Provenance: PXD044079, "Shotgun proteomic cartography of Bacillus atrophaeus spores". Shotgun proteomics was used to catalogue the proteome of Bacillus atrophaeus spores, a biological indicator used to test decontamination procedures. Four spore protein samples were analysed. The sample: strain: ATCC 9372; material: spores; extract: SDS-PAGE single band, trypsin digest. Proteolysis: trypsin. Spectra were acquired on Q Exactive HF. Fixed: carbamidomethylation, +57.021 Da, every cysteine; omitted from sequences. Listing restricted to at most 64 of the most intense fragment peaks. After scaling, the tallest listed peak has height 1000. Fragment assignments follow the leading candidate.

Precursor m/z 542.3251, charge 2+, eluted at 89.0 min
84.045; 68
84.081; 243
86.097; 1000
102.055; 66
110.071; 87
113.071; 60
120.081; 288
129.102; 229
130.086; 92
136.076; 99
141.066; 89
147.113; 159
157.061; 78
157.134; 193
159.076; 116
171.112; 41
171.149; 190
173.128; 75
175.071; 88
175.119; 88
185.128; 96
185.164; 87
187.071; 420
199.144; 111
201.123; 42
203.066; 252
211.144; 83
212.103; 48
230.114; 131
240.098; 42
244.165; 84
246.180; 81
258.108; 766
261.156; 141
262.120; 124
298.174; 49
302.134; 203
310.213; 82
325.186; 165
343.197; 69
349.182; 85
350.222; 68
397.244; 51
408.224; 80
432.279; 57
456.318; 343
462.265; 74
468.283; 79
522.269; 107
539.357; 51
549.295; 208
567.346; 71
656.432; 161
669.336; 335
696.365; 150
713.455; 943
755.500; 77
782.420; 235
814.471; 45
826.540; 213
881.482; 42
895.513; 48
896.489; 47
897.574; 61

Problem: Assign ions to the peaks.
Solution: 84.081 [immonium K-NH3] | 86.097 [immonium L/I] | 129.102 [y1-H2O] | 130.086 [y1-NH3] | 147.113 [y1] | 157.134 [int AL-CO] | 159.076 [a2] | 171.112 [int LG] | 173.128 [int LS-CO] | 185.128 [int AL] | 187.071 [b2] | 201.123 [int LS] | 211.144 [int PL] | 230.114 [a3] | 240.098 [b3-H2O] | 246.180 [y2] | 258.108 [b3] | 298.174 [int LSP] | 310.213 [int PLV] | 397.244 [int SPLV] | 456.318 [y4] | 656.432 [y6] | 713.455 [y7] | 826.540 [y8] | 897.574 [y9]

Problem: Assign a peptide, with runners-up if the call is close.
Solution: ADALGLSPLVK
P(correct): 0.99

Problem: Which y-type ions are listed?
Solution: y1, y2, y4, y6, y7, y8 and y9.